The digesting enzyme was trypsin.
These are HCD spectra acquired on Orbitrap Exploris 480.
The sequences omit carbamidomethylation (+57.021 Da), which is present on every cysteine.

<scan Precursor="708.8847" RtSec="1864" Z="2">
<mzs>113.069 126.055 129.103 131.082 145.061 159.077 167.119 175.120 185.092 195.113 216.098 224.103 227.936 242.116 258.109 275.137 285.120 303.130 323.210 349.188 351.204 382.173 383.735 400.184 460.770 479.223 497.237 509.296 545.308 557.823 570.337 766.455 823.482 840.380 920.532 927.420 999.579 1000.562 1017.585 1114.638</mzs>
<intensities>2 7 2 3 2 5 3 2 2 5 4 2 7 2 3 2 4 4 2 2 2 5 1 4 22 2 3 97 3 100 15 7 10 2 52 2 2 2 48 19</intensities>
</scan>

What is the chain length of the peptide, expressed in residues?
The peptide has 16 residues.

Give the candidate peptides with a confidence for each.
SAGSPPPGPVPAGGLR
ID confidence: 0.99
Other contenders: nothing close

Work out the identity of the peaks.
175.120 y1, 570.337 y6, 766.455 y8, 383.735 y8^2, 823.482 y9, 920.532 y10, 460.770 y10^2, 1017.585 y11, 509.296 y11^2, 1114.638 y12, 557.823 y12^2, 159.077 b2, 216.098 b3, 303.130 b4, 400.184 b5, 497.237 b6, 1000.562 y11-NH3, 285.120 b4-H2O, 382.173 b5-H2O, 479.223 b6-H2O, 131.082 a2, 275.137 a4, 145.061 int(GS), 167.119 int(PP-CO), 185.092 int(SP), 195.113 int(PP), 224.103 int(GSP-H2O), 242.116 int(GSP), 349.188 int(PPPG), 351.204 int(PGPV), 545.308 int(PPPGPV)

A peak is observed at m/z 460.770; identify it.
That peak, m/z 460.770, is y10^2: the last 10 residues (PGPVPAGGLR), charge 2+.